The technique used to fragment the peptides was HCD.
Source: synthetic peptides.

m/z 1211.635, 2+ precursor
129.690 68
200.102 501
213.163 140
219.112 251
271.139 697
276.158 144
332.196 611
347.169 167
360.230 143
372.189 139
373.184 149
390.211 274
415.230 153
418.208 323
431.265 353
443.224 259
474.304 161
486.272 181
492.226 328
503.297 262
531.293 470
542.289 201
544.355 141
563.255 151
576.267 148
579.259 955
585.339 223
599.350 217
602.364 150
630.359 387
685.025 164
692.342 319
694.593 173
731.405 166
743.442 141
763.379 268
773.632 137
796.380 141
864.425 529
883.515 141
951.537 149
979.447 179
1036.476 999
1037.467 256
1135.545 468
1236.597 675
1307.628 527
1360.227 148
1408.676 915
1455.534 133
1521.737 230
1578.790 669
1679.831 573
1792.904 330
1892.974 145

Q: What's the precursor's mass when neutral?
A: Subtract 1.00728 from the m/z and multiply the result by 2: 2421.255 Da.

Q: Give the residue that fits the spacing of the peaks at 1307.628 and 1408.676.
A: A difference of 101.048 is observed; it matches threonine (T), residue mass 101.048.

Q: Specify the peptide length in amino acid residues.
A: Residues: 24.

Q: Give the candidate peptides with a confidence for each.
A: AQAFLVLTGLTATVGDTAISSEEK
Match probability: 99%

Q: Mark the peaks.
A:
ion	m/z
b2	200.102
int AF	219.112
b3	271.139
y2	276.158
int AFL	332.196
int QAF	347.169
int FLV	360.230
a4	390.211
b4	418.208
int AFLV	431.265
y4	492.226
a5	503.297
b5	531.293
y5	579.259
a6	602.364
b6	630.359
y6	692.342
b7	743.442
y7	763.379
y8	864.425
y9	979.447
y10	1036.476
y11	1135.545
y12	1236.597
y13	1307.628
y14	1408.676
y15	1521.737
y16	1578.790
y17	1679.831
y18	1792.904

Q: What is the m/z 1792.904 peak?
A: The signal at m/z 1792.904 corresponds to y18, namely the last 18 residues (LTGLTATVGDTAISSEEK), charge 1+.

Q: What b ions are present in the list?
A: b2, b3, b4, b5, b6 and b7.

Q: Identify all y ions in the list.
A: y2, y4, y5, y6, y7, y8, y9, y10, y11, y12, y13, y14, y15, y16, y17 and y18.